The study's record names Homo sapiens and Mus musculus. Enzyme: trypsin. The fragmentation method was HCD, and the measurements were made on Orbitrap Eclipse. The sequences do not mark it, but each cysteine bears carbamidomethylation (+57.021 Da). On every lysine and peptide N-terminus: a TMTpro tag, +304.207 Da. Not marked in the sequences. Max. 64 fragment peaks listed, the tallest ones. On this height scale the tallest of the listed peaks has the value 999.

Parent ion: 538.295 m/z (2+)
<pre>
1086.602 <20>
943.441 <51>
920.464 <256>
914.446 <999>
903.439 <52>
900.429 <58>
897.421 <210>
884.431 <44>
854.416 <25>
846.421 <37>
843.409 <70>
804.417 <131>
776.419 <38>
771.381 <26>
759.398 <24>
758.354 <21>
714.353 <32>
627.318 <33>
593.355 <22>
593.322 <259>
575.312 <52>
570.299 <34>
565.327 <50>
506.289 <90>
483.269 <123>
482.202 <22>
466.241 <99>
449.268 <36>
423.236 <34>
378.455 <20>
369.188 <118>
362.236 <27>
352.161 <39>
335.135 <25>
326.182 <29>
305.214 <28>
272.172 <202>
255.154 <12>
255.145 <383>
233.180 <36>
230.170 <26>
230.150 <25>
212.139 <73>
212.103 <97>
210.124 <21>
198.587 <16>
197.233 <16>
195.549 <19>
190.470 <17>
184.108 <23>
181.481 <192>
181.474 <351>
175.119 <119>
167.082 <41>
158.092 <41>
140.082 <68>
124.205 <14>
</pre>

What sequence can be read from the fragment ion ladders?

Neutral mass 1074.575 Da (precursor m/z 538.295, 2+).

y series from the C-terminal end, starting value H2O + H+ (19.018):
y1 175.119: +156.101 = R
y2 272.172: +97.053 = P
y4 483.269: +211.097 = a gap that could be N + P
y5 570.299: +87.030 = S
y6 627.318: +57.019 = G
y7 714.353: +87.035 = S
Whole peptide (MH+) minus the last y ion: 361.23 = G with the terminal +304.21

b-ion series, N-terminus onward, starting at 1.007 (a proton):
b1 362.236: +361.229 = G with the terminal +304.21
b2 449.268: +87.032 = S
b3 506.289: +57.021 = G
b4 593.322: +87.033 = S
b6 804.417: +211.095 = a gap that could be N + P
Step from the final b ion to the whole peptide (MH+ - H2O): 253.16 = a gap that could be P + R

That gives GSGS[211.095]PR; these steps do not settle the rest.

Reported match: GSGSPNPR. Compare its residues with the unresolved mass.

211.095 Da is PN, whose residues add up to 211.096.
The whole peptide comes to 1074.574 Da, against 1074.575 measured.

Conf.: 0.99
Peak labels: y1-NH3 (158.092), y1 (175.119), y2-NH3 (255.145), y2 (272.172), cleaved tag (305.214), b1 (362.236), y3-NH3 (369.188), b2 (449.268), y4-NH3 (466.241), y4 (483.269), b3 (506.289), a4 (565.327), y5 (570.299), b4-H2O (575.312), b4 (593.322), y6 (627.318), y7 (714.353), a6 (776.419), b6 (804.417)